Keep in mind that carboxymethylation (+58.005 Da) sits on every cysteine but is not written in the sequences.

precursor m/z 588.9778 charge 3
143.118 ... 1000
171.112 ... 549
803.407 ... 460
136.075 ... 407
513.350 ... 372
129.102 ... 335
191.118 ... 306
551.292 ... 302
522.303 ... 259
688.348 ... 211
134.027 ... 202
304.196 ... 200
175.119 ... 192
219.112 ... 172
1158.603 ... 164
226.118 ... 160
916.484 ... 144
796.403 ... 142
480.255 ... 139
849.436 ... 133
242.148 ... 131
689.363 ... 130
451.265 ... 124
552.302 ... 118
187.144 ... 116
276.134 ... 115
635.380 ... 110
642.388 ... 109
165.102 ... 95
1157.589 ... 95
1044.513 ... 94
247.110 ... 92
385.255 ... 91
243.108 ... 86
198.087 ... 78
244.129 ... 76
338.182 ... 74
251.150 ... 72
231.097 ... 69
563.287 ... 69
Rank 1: VDKITEYLCEPLRK
Match confidence: high, 90%
Chemical formula: C78H129N19O25S; Error: -0.7 ppm; Intensity explained: 25%; Cleavages seen: 4 of 13; Order not fixed by the main ion series: V1-Y7, P11-K14
Matched peaks:
ion	m/z
y4	513.350
y5	642.388
y6	803.407
y7	916.484
b7	849.436
y1-H2O	129.102
immonium Y	136.075

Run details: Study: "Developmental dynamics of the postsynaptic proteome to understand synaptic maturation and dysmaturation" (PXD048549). Organisms in this study: Callithrix jacchus and Mus musculus. Conditions of this sample: health: normal; time: adult; extract: postsynaptic density fraction. The protease used was trypsin. Run on Q Exactive HF-X, fragmented with HCD.